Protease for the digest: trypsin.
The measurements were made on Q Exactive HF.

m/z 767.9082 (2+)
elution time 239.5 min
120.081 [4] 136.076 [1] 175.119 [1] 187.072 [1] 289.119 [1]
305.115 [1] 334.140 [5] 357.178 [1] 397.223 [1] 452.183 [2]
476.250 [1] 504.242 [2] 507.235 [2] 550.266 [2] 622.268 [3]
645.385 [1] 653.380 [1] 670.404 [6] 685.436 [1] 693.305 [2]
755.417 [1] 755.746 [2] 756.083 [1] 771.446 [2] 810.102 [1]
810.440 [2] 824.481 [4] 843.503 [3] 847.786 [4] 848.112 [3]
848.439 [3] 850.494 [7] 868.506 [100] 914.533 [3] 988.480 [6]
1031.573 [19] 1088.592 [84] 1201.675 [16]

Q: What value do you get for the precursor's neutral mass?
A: Take the m/z, subtract 1.00728, multiply what remains by 2, and you get 1533.802 Da.

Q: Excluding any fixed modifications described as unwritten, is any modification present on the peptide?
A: Negative.

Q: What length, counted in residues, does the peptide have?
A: The peptide has 13 residues.

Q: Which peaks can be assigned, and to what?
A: 120.08 = imm F, 136.08 = imm Y, 175.12 = y1, 187.07 = b2, 334.14 = b3, 397.22 = internal PLW, 476.25 = a5, 504.24 = b5, 653.38 = y5-NH3, 670.40 = y5, 771.45 = y6, 850.49 = y7-H2O, 868.51 = y7, 1031.57 = y8, 1088.59 = y9, 1201.68 = y10

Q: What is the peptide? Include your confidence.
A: DAFLGYPTPLWVR (confident)

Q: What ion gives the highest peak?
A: mz=868.506; ion=y7; description=the last 7 residues (PTPLWVR), charge 1+

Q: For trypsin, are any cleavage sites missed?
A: Zero.

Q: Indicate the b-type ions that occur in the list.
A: b2, b3 and b5.

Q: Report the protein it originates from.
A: SUSA family (BN1205_029055, V4ZR88, Toxoplasma gondii), residues 110 to 122.